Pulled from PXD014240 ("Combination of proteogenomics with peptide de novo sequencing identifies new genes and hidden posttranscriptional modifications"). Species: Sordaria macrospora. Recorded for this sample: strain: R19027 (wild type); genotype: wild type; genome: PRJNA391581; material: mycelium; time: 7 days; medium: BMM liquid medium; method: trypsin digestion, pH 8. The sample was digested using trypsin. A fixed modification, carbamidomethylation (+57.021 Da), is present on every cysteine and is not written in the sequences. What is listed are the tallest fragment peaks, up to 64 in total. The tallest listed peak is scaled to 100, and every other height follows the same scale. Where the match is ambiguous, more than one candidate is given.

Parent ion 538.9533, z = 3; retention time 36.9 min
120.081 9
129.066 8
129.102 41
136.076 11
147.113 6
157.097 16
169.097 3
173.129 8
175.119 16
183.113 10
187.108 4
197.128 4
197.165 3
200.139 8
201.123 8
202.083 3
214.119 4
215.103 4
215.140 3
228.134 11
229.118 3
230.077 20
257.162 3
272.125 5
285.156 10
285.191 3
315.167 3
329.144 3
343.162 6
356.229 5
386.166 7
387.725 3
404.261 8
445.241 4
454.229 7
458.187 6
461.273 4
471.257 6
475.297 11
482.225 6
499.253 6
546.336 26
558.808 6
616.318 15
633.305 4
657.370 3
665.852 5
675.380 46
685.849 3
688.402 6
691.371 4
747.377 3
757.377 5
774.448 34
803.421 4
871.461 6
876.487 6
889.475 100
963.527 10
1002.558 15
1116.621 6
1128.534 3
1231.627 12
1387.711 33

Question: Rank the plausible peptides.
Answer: AGVGVDNIDVEAATKR (confidence 0.99)

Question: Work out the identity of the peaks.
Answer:
129.07  b(2)
129.10  internal GV-CO
157.10  internal GV
175.12  y(1)
187.11  internal VD-CO
200.14  a(3)
201.12  internal ID-CO
202.08  internal DN-CO
214.12  internal GVG
215.10  internal VD
228.13  b(3)
229.12  internal ID
230.08  internal DN
257.16  a(4)
272.13  internal GVD
285.16  b(4)
329.14  internal VDN
343.16  internal DNI
386.17  internal GVDN
387.73  y(7)++
404.26  y(3)
445.24  y(8)++
458.19  internal DNID
471.26  a(6)
475.30  y(4)
499.25  b(6)
546.34  y(5)
558.81  y(10)++
616.32  y(11)++
657.37  y(6)-H2O
665.85  y(12)++
675.38  y(6)
685.85  y(13)-NH3++
774.45  y(7)
871.46  y(8)-H2O
889.48  y(8)
1002.56  y(9)
1231.63  y(11)
1387.71  y(13)

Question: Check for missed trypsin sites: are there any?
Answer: Number missed: 1, directly after K15.